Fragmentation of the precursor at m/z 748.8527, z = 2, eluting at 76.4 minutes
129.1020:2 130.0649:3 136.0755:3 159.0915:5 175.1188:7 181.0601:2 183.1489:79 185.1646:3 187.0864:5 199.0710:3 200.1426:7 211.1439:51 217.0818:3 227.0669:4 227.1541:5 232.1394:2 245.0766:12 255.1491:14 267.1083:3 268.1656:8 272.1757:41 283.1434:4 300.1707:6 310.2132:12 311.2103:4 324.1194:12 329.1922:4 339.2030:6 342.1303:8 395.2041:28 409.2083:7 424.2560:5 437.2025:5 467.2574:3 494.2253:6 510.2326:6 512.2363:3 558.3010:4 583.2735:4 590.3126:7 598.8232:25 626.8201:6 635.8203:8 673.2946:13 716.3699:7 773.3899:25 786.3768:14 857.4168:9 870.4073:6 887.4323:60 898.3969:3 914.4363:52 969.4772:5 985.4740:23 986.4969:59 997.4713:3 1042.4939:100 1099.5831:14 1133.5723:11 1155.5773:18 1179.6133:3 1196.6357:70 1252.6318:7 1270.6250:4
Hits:
1) EDPIGAGALYDYGR, 99%
PTMs: none
Molecular formula: C66H97N17O23
Explained intensity: 39%
Cleavages seen: 12 of 13
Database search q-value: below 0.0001
Protein: NADH-ubiquinone oxidoreductase chain 6 (MT-ND6, P03923)
Position in protein: 137-150
Protein's organism: Homo sapiens
Observed mass: 1495.691 Da
Residues the ladder does not order: E1-D2
Marked peaks: 175.1188 (y(1)) | 232.1394 (y(2)) | 395.2041 (y(3)) | 510.2326 (y(4)) | 673.2946 (y(5)) | 786.3768 (y(6)) | 857.4168 (y(7)) | 914.4363 (y(8)) | 985.4740 (y(9)) | 1042.4939 (y(10)) | 1155.5773 (y(11)) | 1252.6318 (y(12)) | 626.8201 (y(12)++) | 245.0766 (b(2)) | 342.1303 (b(3)) | 512.2363 (b(5)) | 583.2735 (b(6)) | 227.0669 (b(2)-H2O) | 324.1194 (b(3)-H2O) | 437.2025 (b(4)-H2O) | 494.2253 (b(5)-H2O) | 969.4772 (b(10)-H2O) | 217.0818 (a(2)) | 268.1656 (PIG internal) | 339.2030 (PIGA internal) | 136.0755 (immonium Y)
Probably mixed in: WIPLVNGGTTQGPR, 2+, precursor 748.40. Ions: 300.1707 (b(2)) | 329.1922 (y(3)) | 558.3010 (y(5)) | 716.3699 (y(7)) | 773.3899 (y(8)) | 887.4323 (y(9)) | 986.4969 (y(10)) | 1099.5831 (y(11)) | 1196.6357 (y(12))

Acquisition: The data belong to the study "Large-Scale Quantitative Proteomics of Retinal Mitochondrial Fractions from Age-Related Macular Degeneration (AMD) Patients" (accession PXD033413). The sample is from Homo sapiens. Conditions of this sample: material: retinal pigment epithelium, organelle-enriched fraction; clinical group: no AMD (Minnesota Grading System stage 1). Peptides were produced with trypsin as the protease. Data were collected on Orbitrap Fusion Lumos.